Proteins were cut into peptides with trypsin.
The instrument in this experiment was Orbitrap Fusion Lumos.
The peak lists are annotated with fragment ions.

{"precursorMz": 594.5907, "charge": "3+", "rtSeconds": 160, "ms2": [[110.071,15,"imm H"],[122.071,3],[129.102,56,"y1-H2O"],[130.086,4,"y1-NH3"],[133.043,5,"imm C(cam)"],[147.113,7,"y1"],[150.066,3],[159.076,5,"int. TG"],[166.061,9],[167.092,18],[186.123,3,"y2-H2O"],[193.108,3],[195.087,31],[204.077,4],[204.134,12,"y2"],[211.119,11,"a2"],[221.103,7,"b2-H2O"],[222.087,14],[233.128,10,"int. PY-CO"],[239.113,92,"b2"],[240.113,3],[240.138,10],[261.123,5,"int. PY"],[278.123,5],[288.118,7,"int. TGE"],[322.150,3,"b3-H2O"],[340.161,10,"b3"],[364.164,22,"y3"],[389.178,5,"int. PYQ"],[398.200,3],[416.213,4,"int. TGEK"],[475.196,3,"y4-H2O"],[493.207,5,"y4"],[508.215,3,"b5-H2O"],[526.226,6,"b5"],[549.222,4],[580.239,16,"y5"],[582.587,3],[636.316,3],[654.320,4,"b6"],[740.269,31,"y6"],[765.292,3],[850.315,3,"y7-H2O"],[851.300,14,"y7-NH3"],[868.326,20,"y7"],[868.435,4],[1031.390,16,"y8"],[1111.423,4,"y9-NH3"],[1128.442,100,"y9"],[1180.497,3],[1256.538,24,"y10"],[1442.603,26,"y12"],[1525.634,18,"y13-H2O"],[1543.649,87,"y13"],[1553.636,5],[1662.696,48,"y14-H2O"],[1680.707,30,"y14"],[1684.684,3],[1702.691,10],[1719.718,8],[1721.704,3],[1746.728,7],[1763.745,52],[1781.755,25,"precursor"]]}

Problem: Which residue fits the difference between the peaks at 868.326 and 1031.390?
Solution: Taking the difference yields 163.064, in agreement with tyrosine (Y), residue mass 163.063.

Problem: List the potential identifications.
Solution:
1) THTGEKPYQC[+57.0215]SEC[+57.0215]GK 99%

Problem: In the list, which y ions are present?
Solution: y1, y2, y3, y4, y5, y6, y7, y8, y9, y10, y12, y13 and y14.

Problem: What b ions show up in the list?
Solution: b2, b3, b5 and b6.

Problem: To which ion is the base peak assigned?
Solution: m/z 1128.442 is y9: the last 9 residues (PYQCSECGK), charge 1+.

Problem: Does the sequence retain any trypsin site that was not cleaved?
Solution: No.